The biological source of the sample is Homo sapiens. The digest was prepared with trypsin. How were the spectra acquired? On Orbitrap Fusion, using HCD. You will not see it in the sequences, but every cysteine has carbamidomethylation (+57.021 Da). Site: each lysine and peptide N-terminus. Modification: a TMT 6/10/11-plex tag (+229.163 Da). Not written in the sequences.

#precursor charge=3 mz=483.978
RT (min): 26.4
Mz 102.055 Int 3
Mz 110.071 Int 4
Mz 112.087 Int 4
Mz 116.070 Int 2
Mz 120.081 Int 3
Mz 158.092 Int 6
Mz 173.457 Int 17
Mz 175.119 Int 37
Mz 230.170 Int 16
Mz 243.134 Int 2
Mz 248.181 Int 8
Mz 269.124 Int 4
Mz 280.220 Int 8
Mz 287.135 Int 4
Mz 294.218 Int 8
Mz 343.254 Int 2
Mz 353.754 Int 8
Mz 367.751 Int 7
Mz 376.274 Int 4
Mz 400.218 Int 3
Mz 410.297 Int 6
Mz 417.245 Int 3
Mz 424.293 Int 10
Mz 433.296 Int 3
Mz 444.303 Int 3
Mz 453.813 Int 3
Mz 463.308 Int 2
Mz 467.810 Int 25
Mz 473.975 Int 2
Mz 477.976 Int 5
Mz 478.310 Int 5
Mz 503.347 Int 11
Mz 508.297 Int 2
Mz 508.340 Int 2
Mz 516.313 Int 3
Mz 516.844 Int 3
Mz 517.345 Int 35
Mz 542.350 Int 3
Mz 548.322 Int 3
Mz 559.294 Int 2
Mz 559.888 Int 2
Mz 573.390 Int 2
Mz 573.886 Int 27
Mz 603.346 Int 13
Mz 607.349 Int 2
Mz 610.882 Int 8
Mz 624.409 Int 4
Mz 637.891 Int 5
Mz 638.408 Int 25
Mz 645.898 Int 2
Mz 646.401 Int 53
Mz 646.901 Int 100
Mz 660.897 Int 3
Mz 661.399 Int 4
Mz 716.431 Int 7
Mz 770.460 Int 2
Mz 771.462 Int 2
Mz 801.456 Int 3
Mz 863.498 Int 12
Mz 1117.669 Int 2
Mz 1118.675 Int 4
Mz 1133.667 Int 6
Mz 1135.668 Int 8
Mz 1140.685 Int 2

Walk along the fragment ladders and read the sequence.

Taking the precursor at m/z 483.978 with its charge of 3+, we get a neutral mass of 1448.912 Da.

For the y series, read from the C-terminus and start from water plus a proton (19.018):
y1 175.119: +156.101 = R
y3 417.245: +242.126 = a gap consistent with E + L/I
y4 516.313: +99.068 = V
y5 603.346: +87.033 = S
y6 716.431: +113.085 = L/I
y7 863.498: +147.067 = F
Remaining mass between the last y ion and MH+: 586.42 = K(+229.16) with the terminal +229.16

What the steps support is KFLSV{242.126}R; they leave the rest open. L = Leu or Ile.

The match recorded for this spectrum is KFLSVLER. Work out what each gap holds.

- LE: calculated 242.127, observed 242.126
Whole peptide: calculated 1448.912 Da, measured 1448.912.

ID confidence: almost certain
Peak assignments: 175.12 y1 | 517.35 b5^2+ | 573.89 b6^2+ | 467.81 b4^2+ | 638.41 b7^2+ | 230.17 whole tag | 603.35 y5 | 863.50 y7 | 424.29 b3^2+ | 294.22 b1^2+ | 367.75 b2^2+ | 716.43 y6 | 158.09 y1-17 | 478.31 p-18^3+ isotope | 477.98 p-18^3+ | 112.09 imm R-17 | 287.14 y2-17 | 102.06 imm E | 400.22 y3-17 | 417.25 y3 | 516.31 y4 | 120.08 imm F | 508.34 b5-18^2+ | 243.13 internal-LE